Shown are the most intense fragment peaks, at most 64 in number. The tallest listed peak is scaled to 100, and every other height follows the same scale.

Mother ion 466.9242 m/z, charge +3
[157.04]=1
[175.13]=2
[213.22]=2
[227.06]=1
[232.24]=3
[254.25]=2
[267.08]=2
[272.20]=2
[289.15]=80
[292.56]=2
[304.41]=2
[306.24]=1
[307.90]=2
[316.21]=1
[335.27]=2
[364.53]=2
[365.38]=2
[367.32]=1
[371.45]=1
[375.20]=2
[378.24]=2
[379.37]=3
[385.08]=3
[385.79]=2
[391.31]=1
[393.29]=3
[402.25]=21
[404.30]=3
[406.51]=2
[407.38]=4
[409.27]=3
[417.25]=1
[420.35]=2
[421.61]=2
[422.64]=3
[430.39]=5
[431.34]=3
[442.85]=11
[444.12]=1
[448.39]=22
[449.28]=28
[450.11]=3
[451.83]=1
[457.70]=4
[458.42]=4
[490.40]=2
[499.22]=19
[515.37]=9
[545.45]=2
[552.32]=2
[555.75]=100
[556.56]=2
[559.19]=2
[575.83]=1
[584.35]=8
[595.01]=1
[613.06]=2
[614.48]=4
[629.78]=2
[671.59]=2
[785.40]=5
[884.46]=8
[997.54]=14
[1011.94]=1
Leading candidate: SSDPGDIIVLLGGR
P(correct): 99%
Also possible: none
Error: -0.5 ppm
Bond coverage: 5 of 13
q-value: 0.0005
Observed mass: 1397.751 Da
Stretches of unproven order: S1-I8, G13-R14
Peak assignments: 232.24: y2, 289.15: y3, 307.90: y6^2, 393.29: b8^2, 402.25: y4, 442.85: b9^2, 499.22: b10^2, 515.37: y5, 555.75: b11^2 or y11^2, 584.35: b12^2, 614.48: y6, 785.40: b8, 884.46: b9, 997.54: b10

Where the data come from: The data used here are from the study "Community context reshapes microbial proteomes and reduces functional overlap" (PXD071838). Protein cleavage by trypsin. Spectra were acquired by CID fragmentation. Fragment tolerance: 0.5 m/z.